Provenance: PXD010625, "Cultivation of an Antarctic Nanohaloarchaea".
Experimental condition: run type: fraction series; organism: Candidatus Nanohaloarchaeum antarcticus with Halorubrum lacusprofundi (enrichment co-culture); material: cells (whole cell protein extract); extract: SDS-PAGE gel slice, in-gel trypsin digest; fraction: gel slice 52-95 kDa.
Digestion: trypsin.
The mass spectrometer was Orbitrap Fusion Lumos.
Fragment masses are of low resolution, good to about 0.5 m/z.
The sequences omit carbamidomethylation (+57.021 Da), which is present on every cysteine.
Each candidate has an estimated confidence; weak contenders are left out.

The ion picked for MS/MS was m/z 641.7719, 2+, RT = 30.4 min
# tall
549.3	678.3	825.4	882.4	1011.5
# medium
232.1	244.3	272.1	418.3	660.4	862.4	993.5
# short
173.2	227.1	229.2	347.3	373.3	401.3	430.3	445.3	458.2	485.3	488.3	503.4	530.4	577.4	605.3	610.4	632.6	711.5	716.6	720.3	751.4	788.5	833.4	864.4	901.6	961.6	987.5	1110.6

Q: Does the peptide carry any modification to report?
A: No.

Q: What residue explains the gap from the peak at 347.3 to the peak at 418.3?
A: That is a gap of 71.0, so it matches alanine (A) (residue mass 71.0).

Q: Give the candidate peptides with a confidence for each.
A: DGVEGFEMADGR
Estimated probability: 0.99

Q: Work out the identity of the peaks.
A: 232.1: y2, 347.3: y3, 418.3: y4, 549.3: y5, 678.3: y6, 825.4: y7, 882.4: y8, 1011.5: y9, 1110.6: y10, 173.2: b2, 272.1: b3, 458.2: b5, 605.3: b6, 660.4: y6-H2O, 864.4: y8-H2O, 993.5: y9-H2O, 244.3: a3, 373.3: a4, 430.3: a5, 577.4: a6